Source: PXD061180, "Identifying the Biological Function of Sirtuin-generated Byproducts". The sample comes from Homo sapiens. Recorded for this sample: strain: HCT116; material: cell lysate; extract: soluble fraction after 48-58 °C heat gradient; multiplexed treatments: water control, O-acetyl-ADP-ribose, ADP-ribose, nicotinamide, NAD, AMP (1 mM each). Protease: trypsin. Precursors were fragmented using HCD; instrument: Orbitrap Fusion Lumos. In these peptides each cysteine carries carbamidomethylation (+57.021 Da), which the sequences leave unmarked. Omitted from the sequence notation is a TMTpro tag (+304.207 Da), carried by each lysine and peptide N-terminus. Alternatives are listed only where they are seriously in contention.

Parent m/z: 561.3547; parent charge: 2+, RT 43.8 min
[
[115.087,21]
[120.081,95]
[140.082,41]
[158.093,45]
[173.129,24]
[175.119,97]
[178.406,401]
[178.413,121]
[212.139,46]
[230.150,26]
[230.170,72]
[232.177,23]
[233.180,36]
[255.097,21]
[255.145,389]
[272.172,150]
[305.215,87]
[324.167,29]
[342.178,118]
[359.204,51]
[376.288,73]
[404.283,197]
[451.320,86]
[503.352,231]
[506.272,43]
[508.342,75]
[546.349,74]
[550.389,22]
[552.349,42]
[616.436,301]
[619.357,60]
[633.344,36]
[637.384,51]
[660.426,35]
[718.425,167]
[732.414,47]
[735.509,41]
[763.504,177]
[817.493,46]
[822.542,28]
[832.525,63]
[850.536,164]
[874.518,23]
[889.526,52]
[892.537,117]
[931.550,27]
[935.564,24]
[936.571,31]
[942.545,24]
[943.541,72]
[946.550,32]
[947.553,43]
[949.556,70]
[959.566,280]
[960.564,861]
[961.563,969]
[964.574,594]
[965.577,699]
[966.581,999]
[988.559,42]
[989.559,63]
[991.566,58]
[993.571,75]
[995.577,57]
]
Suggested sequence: VVLFSPR 85%; VVIFSPR 15%
Mods: only the fixed ones
Theoretical neutral mass: 1120.6929 Da
Error: +1.7 ppm
Matched intensity: 29%
Assignments for the leading candidate: 175.119 is y1; 272.172 is y2; 359.204 is y3; 506.272 is y4; 619.357 is y5; 718.425 is y6; 404.283 is b1; 503.352 is b2; 616.436 is b3; 763.504 is b4; 850.536 is b5; 158.093 is y1-NH3; 255.145 is y2-NH3; 342.178 is y3-NH3; 832.525 is b5-H2O; 376.288 is a1; 735.509 is a4; 822.542 is a5; 552.349 is precursor-H2O^2; 120.081 is imm F; 305.215 is intact tag